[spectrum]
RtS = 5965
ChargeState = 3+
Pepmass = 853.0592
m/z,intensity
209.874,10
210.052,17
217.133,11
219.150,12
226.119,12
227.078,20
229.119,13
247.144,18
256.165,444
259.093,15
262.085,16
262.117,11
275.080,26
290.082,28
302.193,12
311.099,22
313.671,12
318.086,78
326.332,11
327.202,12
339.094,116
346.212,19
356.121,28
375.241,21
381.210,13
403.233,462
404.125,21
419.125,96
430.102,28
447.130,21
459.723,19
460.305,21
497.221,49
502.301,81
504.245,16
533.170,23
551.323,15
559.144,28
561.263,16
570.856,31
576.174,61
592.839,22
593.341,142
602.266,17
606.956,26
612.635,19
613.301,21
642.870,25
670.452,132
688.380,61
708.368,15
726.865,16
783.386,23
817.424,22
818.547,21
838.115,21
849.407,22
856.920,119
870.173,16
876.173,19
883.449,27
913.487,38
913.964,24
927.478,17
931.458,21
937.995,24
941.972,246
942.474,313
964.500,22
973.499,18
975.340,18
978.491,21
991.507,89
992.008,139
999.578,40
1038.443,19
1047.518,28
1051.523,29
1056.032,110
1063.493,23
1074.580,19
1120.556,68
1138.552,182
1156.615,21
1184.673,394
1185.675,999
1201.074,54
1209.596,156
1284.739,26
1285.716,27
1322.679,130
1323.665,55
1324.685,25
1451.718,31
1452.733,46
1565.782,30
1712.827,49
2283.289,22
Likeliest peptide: [Carbamyl]-NC[Carbamidomethyl]EEVGLFNELASSFEHEFKK (confident)
Modifications: carbamylation on the N-terminus and carbamidomethylation on C2 | Molecular formula: C112H165N29O38S | Monoisotopic mass: 2556.1591 Da | Error: -1.3 ppm | Explained intensity: 35% | Protein match: Cyclic AMP-dependent transcription factor ATF-7 (ATF7, P17544) | Observed mass: 2556.156 Da
Ions assigned: 942.474 -> y16++ 13C, 941.972 -> y16++, 1138.552 -> y9, 1209.596 -> y10, 992.008 -> y17++ 13C, 1322.679 -> y11, 856.920 -> y14++, 1056.032 -> y18++, 419.125 -> internal C[Carbamidomethyl]EE, 991.507 -> y17++, 318.086 -> b2, 1120.556 -> y19++, 688.380 -> y5, 576.174 -> b4, 1712.827 -> y14, 1452.733 -> y12 13C, 1451.718 -> y12, 1051.523 -> y8, 430.102 -> b3-NH3, 559.144 -> b4-NH3, 1047.518 -> y18-NH3++, 783.386 -> y13++, 817.424 -> y6, 964.500 -> y7, 447.130 -> b3, 504.245 -> internal LFNE, 561.263 -> y9-NH3++, 551.323 -> y4

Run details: Sample from Homo sapiens. Recorded for this sample: strain: U2OS; treatment: untreated; time: 0 h; extract: His10-SUMO-2 conjugate purification (denaturing). Proteins were digested with trypsin. Peptide fragmentation: HCD.